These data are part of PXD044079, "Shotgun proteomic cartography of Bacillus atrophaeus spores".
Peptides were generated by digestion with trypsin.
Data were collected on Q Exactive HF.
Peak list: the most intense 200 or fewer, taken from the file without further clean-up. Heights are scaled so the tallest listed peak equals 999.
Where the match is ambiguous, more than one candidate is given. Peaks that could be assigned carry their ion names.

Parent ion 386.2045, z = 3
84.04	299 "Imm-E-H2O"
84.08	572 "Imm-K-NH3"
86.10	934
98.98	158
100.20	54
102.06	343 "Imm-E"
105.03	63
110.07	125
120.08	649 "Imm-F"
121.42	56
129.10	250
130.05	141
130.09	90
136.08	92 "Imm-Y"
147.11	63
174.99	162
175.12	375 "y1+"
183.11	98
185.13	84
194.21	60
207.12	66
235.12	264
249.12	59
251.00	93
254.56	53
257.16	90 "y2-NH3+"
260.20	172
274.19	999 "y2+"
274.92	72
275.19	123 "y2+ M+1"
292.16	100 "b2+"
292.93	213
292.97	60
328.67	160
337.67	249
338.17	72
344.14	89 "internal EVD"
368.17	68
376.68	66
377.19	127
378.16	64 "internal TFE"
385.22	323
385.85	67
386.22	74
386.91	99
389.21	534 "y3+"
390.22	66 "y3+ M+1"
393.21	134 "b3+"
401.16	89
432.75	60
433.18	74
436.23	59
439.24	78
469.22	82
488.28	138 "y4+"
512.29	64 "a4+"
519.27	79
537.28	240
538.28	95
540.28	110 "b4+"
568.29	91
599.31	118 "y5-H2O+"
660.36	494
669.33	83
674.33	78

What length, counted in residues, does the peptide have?
9 amino acid residues.

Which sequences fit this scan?
KYTFEVDVR (firm)

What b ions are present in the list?
b2, b3 and b4.

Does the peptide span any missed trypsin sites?
The sequence shows 1: after K1.

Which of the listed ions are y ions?
y1, y2, y3 and y4.